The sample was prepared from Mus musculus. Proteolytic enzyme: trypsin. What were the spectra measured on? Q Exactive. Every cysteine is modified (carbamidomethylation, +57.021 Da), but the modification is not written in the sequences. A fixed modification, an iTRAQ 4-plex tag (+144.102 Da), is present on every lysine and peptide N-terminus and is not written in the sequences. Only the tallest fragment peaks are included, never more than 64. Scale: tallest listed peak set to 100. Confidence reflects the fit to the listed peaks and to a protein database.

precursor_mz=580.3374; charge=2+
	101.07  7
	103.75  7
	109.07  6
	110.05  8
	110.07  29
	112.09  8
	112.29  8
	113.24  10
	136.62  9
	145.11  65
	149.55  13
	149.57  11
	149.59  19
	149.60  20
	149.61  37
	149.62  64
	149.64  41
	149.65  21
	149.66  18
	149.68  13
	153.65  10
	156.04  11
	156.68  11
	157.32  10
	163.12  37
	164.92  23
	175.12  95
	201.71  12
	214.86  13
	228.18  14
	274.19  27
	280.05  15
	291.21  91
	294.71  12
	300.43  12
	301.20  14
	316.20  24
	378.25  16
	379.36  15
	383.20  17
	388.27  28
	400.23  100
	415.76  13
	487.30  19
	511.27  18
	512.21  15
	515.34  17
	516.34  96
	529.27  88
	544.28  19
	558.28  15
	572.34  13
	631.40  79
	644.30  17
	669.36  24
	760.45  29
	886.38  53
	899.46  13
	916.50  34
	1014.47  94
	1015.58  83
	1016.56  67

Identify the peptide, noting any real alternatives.
* VKDEPQR | almost certain

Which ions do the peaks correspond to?
y1 175.12, y3 400.23, y4 529.27, y5 644.30, y6 916.50, b3 631.40, b4 760.45, y3-NH3 383.20, y4-H2O 511.27, Q immonium 101.07, intact tag 145.11